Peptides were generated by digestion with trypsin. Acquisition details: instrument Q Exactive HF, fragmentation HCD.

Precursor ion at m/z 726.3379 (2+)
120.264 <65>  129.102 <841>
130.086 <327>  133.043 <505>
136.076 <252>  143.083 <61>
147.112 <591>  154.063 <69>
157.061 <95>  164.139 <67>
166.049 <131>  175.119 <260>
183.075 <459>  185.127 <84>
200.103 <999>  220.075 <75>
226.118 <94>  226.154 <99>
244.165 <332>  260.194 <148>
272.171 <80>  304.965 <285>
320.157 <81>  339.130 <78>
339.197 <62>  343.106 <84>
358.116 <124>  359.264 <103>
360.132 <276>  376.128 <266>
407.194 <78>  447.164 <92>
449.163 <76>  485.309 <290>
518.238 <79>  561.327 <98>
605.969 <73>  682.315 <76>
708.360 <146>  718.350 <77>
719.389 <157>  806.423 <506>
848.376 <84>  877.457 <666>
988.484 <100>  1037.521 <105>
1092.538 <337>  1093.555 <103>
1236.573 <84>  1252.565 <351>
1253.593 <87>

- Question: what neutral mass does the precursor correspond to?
  Multiplying (m/z − 1.00728) by 2 gives a neutral mass of 1450.661 Da.

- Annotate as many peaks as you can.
  y1 +K: 147.112
y3 +LV: 359.264
y5 +SD: 561.327
y7 +GT: 719.389
y8 +S: 806.423
y9 +A: 877.457
y11 +SQ: 1092.538
y12 +C[Carbamidomethyl]: 1252.565
b2 +AQ: 200.103
b3 +C[Carbamidomethyl]: 360.132
b4 +S: 447.164
y1-H2O: 129.102
y1-NH3: 130.086
y10-NH3: 988.484
y13-NH3++: 682.315
b2-NH3: 183.075
b3-NH3: 343.106
internal QC[Carbamidomethyl]S-H2O: 358.116
internal QC[Carbamidomethyl]S: 376.128
Imm-C(cam): 133.043

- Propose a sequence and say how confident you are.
  AQC[Carbamidomethyl]SQASGTSDLVK
Conf.: high

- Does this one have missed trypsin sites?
  The peptide contains none.

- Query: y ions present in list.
  y1, y3, y5, y7, y8, y9, y11 and y12.

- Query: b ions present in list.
  b2, b3 and b4.